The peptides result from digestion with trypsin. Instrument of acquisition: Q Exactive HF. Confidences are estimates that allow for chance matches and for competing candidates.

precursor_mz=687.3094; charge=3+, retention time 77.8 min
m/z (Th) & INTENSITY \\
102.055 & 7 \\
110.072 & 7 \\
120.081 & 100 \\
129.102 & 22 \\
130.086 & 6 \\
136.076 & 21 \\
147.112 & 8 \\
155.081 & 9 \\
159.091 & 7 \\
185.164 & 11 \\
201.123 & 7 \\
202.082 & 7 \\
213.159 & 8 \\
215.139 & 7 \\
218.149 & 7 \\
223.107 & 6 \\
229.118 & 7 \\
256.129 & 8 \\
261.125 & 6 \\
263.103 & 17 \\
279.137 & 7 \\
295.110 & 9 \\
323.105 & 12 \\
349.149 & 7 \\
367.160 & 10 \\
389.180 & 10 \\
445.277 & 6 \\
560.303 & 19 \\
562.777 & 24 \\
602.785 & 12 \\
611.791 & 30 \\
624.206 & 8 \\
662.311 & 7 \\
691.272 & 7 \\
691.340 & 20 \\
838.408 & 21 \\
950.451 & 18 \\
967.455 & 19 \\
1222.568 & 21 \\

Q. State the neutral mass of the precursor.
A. It is 2058.906 Da, since (m/z − 1.00728) × 3 gives that value.

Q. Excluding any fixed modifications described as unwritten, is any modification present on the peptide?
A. Yes; carbamidomethylation on C5.

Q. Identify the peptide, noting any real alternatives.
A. FDSNC[Carbamidomethyl]ITPGTEFMDNLAK, 0.99

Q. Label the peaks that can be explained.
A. 147.112 [y1 +K], 218.149 [y2 +A], 445.277 [y4 +NL], 560.303 [y5 +D], 691.340 [y6 +M], 838.408 [y7 +F], 967.455 [y8 +E], 1222.568 [y11 +PGT], 611.791 [y11(2+)], 662.311 [y12(2+) +T], 263.103 [b2 +FD], 624.206 [b5 +SNC[Carbamidomethyl]], 129.102 [y1-H2O], 130.086 [y1-NH3], 201.123 [y2-NH3], 602.785 [y11-H2O(2+)], 155.081 [internal-PG], 202.082 [internal-SN], 215.139 [internal-IT], 256.129 [internal-TPG], 102.055 [imm. E], 120.081 [imm. F]

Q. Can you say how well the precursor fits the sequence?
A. The computed m/z is 687.3082; the error is therefore +1.8 ppm.

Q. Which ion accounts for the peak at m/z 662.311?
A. The peak at m/z 662.311 is assigned to y12(2+), which represents the last 12 residues (TPGTEFMDNLAK), charge 2+.

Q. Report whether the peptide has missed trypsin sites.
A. No missed cleavages.